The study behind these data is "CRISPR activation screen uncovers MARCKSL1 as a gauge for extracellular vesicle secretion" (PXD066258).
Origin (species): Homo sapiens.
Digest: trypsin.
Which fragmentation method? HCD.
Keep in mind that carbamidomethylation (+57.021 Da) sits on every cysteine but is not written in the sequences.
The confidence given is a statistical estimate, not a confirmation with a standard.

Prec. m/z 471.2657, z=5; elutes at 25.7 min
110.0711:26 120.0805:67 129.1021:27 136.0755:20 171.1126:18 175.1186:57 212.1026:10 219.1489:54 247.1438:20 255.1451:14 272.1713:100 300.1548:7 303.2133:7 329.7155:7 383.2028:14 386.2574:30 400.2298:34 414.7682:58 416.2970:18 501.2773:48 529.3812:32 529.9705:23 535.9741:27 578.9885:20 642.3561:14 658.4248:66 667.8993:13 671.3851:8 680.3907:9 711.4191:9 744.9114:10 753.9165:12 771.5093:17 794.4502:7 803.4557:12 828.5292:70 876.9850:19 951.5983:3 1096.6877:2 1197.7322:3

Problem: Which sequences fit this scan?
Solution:
  FVIKRPELLTHSTTEVTQPR - confident

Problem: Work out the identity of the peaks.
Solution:
272.1713  y2
120.0805  Imm-F
175.1186  y1
219.1489  a2
501.2773  y4
400.2298  y3
110.0711  Imm-H
247.1438  b2
876.9850  b15(2+)
383.2028  y3-NH3
255.1451  y2-NH3
667.8993  b11(2+)
803.4557  b14-H2O(2+)
711.4191  b12(2+)
1197.7322  b10
1096.6877  b9

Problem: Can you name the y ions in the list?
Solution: y1, y2, y3 and y4.

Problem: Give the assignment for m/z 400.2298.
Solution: It is y3 at m/z 400.2298: the last 3 residues (QPR), charge 1+.

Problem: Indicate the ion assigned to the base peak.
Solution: The identity of the m/z 272.1713 peak is y2: the last 2 residues (PR), charge 1+.